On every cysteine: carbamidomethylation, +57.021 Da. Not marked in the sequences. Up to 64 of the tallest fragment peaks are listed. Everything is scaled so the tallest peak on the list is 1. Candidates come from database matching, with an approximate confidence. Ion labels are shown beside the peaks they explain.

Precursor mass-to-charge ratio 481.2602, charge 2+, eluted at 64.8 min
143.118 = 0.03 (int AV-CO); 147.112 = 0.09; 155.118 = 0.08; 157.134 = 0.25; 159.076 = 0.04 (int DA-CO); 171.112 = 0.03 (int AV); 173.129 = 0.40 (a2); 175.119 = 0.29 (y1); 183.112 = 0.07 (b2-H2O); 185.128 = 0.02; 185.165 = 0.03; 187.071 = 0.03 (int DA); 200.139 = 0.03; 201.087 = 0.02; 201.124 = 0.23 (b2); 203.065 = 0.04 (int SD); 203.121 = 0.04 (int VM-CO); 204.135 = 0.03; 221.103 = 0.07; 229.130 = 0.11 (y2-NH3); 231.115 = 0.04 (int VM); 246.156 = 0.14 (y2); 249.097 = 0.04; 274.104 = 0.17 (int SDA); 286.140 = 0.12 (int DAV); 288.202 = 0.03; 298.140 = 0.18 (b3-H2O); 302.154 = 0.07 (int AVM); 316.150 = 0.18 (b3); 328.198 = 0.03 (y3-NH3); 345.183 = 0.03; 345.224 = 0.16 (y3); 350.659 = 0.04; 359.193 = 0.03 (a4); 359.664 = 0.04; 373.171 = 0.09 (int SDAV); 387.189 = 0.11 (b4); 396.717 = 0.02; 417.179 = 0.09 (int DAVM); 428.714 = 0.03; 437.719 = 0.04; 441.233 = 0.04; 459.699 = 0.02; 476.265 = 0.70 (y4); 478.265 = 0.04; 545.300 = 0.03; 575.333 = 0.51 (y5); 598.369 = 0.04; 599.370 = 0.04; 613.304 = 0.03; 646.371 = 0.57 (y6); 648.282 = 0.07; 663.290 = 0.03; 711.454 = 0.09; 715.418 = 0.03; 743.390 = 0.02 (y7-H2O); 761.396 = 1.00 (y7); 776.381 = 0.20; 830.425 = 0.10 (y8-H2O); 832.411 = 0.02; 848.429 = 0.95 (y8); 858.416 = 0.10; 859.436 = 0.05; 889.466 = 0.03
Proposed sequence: LSDAVMVAR
Certainty: confident, 99%
Formula: C40H72N12O13S; Calculated mass: 960.5063 Da; Precursor mass error: -0.4 ppm; Taxon: Bdellovibrio bacteriovorus; Neutral mass: 960.506 Da; Residues whose order the peaks leave open: none

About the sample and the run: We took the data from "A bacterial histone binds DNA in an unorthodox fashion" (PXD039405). Experimental condition: organism: Bdellovibrio bacteriovorus; material: cells; extract: whole cell extract; method: Q Exactive, HCD, 120 min gradient. The protease here was trypsin. The technique used to fragment the peptides was HCD.